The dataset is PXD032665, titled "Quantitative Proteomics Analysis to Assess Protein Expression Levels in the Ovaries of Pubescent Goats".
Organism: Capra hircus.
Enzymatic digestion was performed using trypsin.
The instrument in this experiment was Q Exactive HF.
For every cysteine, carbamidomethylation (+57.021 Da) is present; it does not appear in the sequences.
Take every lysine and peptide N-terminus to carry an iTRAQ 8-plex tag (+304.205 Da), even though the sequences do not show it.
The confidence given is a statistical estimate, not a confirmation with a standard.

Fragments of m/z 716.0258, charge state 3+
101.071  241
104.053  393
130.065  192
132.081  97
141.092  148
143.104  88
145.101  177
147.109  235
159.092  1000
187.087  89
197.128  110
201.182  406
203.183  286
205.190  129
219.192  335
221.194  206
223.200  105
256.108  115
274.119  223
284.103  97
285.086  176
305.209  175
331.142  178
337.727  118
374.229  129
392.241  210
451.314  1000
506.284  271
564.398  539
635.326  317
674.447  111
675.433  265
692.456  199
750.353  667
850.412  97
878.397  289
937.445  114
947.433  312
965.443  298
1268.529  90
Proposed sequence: SNEDQSMGN[Deamidated]WQIK (confidence 95%)
Mods: deamidation on N9 | Error: -3.1 ppm | Share of listed intensity explained: 61% | Bonds covered: 9 of 12 | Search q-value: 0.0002
Ions assigned: 101.07 -> imm(Q), 104.05 -> imm(M), 159.09 -> imm(W), 305.21 -> tag ion, 392.24 -> b1, 451.31 -> y1, 506.28 -> b2, 564.40 -> y2, 635.33 -> b3, 674.45 -> y3-H2O, 675.43 -> y3-NH3, 692.46 -> y3, 750.35 -> b4, 937.45 -> a6, 947.43 -> b6-H2O, 965.44 -> b6, 1268.53 -> b9